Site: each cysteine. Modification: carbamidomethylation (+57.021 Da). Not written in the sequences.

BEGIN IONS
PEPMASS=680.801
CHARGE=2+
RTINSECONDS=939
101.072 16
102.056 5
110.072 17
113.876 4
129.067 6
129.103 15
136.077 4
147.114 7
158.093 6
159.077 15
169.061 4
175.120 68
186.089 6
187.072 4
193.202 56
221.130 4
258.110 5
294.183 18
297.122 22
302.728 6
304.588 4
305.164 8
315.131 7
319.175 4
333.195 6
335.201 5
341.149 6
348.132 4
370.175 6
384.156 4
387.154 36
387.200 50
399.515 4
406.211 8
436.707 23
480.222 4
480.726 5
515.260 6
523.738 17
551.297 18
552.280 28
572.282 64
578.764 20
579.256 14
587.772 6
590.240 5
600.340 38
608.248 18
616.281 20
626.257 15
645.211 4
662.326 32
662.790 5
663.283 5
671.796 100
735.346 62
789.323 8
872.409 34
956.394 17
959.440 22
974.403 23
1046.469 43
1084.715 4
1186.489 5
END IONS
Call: Q[+0.9840]GQSSHYGQPDR
Est. probability: 99%
Modified residues: deamidation on Q1 | Molecular formula: C55H81N19O22 | Monoisotopic mass: 1359.5804 Da | From protein: Repetin (RPTN, Q6XPR3) | Residues: 433-444 | Species: Homo sapiens | Residues whose order the peaks leave open: P10-D11
Labelled peaks: 671.796 is precursor-H2O^2+, 175.120 is y1, 572.282 is y5, 735.346 is y6, 387.200 is y3, 1046.469 is y9, 872.409 is y7, 974.403 is b9, 436.707 is y7^2+, 959.440 is y8, 297.122 is b3-H2O, 578.764 is y10-H2O^2+, 616.281 is y11^2+, 608.248 is b6-H2O, 110.072 is imm(H), 523.738 is y9^2+, 956.394 is b9-H2O, 101.072 is imm(Q), 626.257 is b6, 159.077 is a2, 579.256 is y10-NH3^2+, 789.323 is b7, 315.131 is b3, 515.260 is y4, 186.089 is internal-GQ, 341.149 is internal-QPD, 370.175 is y3-NH3, 587.772 is y10^2+, 158.093 is y1-NH3, 1186.489 is b11, 480.726 is y8^2+ M+1, 102.056 is a1, 187.072 is b2, 480.222 is y8^2+, 169.061 is b2-H2O, 384.156 is b4-H2O, 136.077 is imm(Y)

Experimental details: Organism(s): Homo sapiens. The sample: material: saliva; clinical group: healthy. Peptides were generated by digestion with trypsin. Fragmented by HCD.